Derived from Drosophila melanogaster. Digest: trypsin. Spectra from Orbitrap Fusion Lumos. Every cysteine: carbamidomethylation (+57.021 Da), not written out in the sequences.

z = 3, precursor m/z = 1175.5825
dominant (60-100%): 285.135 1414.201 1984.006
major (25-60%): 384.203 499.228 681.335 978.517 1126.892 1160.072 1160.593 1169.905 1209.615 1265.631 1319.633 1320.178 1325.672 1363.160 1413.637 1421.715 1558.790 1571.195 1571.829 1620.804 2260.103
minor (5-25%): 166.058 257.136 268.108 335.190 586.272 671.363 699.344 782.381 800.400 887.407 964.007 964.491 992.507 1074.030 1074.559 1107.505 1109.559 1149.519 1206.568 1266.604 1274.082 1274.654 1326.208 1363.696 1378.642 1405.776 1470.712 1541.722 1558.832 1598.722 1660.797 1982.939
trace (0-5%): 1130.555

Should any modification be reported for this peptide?
None.

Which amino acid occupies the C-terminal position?
Lysine [K].

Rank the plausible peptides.
FHVDSITSGYVTAYGPGLTHGVTGEPANFTISTK
Confidence: secure, 99%
Close rivals: none

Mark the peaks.
335.19,y3+
978.52,y9+
1265.63,y12+
1421.72,y14+
1558.79,y15+
964.01,y19++
1984.01,y20+
992.51,y20++
1074.03,y21++
1109.56,y22++
1160.07,y23++
1209.62,y24++
1363.16,y27++
1620.80,y32++
285.14,b2+
384.20,b3+
499.23,b4+
586.27,b5+
699.34,b6+
800.40,b7+
1107.51,b10+
1206.57,b11+
1378.64,b13+
1541.72,b14+
1598.72,b15+
2260.10,b22+
1130.56,b22++
681.34,b6-H2O+
782.38,b7-H2O+
257.14,a2+
1169.91,prec-NH3+++

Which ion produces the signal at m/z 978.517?
m/z 978.517 corresponds to y9+, i.e. the last 9 residues (PANFTISTK), charge 1+.

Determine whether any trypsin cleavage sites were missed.
No.

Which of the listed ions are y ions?
y3, y9, y12, y14, y15, y19, y20, y21, y22, y23, y24, y27 and y32.